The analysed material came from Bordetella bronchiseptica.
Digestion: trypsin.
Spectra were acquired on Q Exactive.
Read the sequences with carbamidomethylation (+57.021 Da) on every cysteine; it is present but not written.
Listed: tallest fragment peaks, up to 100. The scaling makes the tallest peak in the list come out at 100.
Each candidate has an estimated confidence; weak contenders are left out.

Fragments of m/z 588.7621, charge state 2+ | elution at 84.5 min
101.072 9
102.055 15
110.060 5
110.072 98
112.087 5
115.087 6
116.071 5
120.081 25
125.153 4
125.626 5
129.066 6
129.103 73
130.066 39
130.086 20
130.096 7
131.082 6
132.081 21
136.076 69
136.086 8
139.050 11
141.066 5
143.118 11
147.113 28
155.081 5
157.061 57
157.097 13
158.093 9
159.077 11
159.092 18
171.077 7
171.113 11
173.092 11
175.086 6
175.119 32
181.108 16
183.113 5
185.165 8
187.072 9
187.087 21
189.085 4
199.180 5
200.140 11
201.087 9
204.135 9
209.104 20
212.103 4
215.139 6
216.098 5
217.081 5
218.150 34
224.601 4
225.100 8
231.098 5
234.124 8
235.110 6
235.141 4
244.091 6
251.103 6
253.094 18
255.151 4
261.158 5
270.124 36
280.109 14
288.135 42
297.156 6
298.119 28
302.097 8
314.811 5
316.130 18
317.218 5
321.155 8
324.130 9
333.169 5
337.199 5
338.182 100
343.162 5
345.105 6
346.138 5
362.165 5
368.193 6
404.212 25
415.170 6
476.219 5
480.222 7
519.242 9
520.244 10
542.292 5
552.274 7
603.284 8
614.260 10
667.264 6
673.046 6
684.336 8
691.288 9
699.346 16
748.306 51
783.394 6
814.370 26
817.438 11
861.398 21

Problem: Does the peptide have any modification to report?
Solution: Negative.

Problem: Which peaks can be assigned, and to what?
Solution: a1 (102.055); y1-H2O (129.103); y1-NH3 (130.086); y1 (147.113); imm(W) (159.092); y2-H2O (200.140); y2 (218.150); a2 (288.135); b2-H2O (298.119); internal-DGE (302.097); b2 (316.130); internal-LGGD (343.162); internal-GGDD (345.105); y4 (404.212); y5 (519.242); y7 (691.288); y8 (748.306); y9 (861.398)

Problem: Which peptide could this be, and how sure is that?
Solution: EWLGGDDGEAK 99%

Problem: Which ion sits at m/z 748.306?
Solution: mz=748.306; ion=y8; description=the last 8 residues (GGDDGEAK), charge 1+